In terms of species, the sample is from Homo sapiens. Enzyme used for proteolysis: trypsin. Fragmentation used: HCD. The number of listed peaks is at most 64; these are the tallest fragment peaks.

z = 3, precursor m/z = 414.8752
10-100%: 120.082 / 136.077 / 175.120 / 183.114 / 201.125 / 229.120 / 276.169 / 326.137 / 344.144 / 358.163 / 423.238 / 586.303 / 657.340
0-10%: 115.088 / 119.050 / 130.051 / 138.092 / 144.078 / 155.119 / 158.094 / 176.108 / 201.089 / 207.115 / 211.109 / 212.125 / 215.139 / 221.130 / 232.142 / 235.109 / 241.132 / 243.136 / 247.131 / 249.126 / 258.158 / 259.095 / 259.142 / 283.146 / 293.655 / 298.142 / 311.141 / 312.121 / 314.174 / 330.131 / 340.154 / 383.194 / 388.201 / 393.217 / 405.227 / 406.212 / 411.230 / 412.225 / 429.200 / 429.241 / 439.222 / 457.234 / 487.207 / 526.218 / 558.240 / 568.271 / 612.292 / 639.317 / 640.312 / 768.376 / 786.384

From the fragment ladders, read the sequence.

The neutral mass is 1241.604 Da for the 3+ precursor at m/z 414.8752.

y ladder, read from the C-terminal end, beginning with water plus a proton (19.018):
y1 175.120: +156.102 = R
y2 276.169: +101.049 = T
y3 423.238: +147.069 = F
y4 586.303: +163.065 = Y
y5 657.340: +71.037 = A
y6 786.384: +129.044 = E
Gap between the last y ion and the whole peptide (MH+): 456.23 = a gap, left open

b series (read from the N-terminus; start 1.007, a proton):
b2 229.120: +228.113 = a gap (could be D + L/I, or E + V, or M + P, in either order)
b3 344.144: +115.024 = D
b4 457.234: +113.090 = L/I

Putting the steps together: [gap 228.113]DLEAYFTR. This is not a full sequence. L stands for leucine or isoleucine, which have the same mass.

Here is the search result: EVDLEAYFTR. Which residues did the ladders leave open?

228.113: EV, 228.111 by calculation
The peptide's calculated mass is 1241.593 Da.

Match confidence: very strong
Explained peaks: 175.12 y_1, 276.17 y_2, 423.24 y_3, 212.13 y_3++, 586.30 y_4, 293.66 y_4++, 657.34 y_5, 786.38 y_6, 229.12 b_2, 344.14 b_3, 457.23 b_4, 158.09 y_1-NH3, 258.16 y_2-H2O, 259.14 y_2-NH3, 405.23 y_3-H2O, 406.21 y_3-NH3, 640.31 y_5-NH3, 768.38 y_6-H2O, 211.11 b_2-H2O, 326.14 b_3-H2O, 439.22 b_4-H2O, 568.27 b_5-H2O, 201.13 a_2, 201.09 internal EA, 207.12 internal AY-CO, 215.14 internal LE-CO, 221.13 internal FT-CO, 235.11 internal AY, 243.14 internal LE, 249.13 internal FT, 283.15 internal YF-CO, 311.14 internal YF, 314.17 internal LEA, 340.15 internal DLE-H2O, 358.16 internal DLE, 429.20 internal DLEA, 120.08 Imm-F, 136.08 Imm-Y